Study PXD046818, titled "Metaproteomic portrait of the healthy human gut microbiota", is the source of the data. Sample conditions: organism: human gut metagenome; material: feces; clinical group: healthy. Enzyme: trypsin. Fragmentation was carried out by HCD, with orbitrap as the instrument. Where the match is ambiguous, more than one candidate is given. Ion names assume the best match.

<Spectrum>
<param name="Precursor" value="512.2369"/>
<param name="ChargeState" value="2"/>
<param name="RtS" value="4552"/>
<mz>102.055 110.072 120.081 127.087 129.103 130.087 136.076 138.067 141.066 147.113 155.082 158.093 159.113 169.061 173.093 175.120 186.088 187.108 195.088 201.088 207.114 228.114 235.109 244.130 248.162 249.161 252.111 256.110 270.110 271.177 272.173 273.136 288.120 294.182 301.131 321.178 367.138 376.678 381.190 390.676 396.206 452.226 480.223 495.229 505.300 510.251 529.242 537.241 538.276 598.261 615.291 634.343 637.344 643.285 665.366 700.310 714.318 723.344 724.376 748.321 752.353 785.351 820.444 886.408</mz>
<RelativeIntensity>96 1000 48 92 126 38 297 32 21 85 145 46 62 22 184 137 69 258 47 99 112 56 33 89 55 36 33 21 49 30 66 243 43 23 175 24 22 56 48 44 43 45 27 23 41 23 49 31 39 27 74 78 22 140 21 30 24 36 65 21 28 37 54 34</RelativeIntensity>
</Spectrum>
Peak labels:
- 110.072: imm(H)
- 136.076: imm(Y)
- 187.108: y2
- 273.136: a2
- 301.131: b2
- 155.082: internal GP
- 643.285: b5
- 127.087: internal GP-CO
- 244.130: y3
- 615.291: a5
- 529.242: b4
- 381.190: y4
- 195.088: internal HG
- 390.676: b6²⁺
- 396.206: b3-H2O
- 723.344: y7
- 886.408: y8
- 252.111: internal NH
- 480.223: internal LDNH
- 495.229: y5
- 367.138: internal DNH
Interpretation: HYLDNHGPA 0.99
Modified residues: none; Molecular formula: C45H62N14O14; Theoretical neutral mass: 1022.4570 Da; Error: +2.2 ppm; Matched intensity: 56%; Bonds covered: 6 of 8